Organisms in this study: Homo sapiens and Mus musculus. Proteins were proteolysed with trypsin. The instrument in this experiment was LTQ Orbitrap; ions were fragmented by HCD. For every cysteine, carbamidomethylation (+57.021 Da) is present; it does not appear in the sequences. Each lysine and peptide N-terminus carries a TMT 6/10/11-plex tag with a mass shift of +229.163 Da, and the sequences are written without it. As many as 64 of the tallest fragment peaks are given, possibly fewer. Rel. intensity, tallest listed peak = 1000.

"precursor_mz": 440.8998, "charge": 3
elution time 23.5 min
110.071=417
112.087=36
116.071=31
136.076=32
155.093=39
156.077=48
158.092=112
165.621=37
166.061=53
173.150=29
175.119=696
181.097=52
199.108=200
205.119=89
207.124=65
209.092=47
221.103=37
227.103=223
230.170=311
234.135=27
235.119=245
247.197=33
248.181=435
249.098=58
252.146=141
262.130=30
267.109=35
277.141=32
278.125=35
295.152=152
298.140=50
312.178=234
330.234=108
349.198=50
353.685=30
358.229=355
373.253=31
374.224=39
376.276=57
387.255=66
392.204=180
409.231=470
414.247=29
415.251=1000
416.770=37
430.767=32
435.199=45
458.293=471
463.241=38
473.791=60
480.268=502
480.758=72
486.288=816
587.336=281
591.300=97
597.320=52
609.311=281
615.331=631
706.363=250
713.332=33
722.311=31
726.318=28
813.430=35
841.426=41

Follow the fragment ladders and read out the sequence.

The precursor m/z of 440.8998 at charge 3+ translates to a neutral mass of 1319.678 Da.

y ions: C-terminus first, starting mass water plus a proton (19.018):
y1 175.119: +156.101 = R
y2 312.178: +137.059 = H
y3 409.231: +97.053 = P
y4 480.268: +71.037 = A
y5 609.311: +129.043 = E
y6 706.363: +97.052 = P
Subtracting the last y ion from MH+: 614.32 = residues left unassigned

Reading from the N-terminal end, the b series starts at a proton (1.007):
b1 358.229: +357.222 = Q with the terminal +229.16
b2 415.251: +57.022 = G
b3 486.288: +71.037 = A
b4 615.331: +129.043 = E
b6 841.426: +226.095 = maybe E + P; order not shown

We match the spectrum to QGAEPEAPHR, calculated mass 1319.679 Da.

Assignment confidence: very high, 99%
Matched peaks: 110.07: immonium H, 112.09: immonium R-NH3, 158.09: y1-NH3, 175.12: y1, 199.11: internal-EP-CO, 205.12: y3 2+, 207.12: internal-PH-CO, 209.09: internal-EP-H2O, 227.10: internal-EP, 230.17: intact tag, 235.12: internal-PH, 295.15: y2-NH3, 298.14: internal-AEP, 312.18: y2, 330.23: a1, 353.69: y6 2+, 358.23: b1, 387.26: a2, 392.20: y3-NH3, 409.23: y3, 415.25: b2, 435.20: internal-EAPH, 458.29: a3, 463.24: y4-NH3, 480.27: y4, 486.29: b3, 587.34: a4, 591.30: y5-H2O, 597.32: b4-H2O, 609.31: y5, 615.33: b4, 706.36: y6, 813.43: a6, 841.43: b6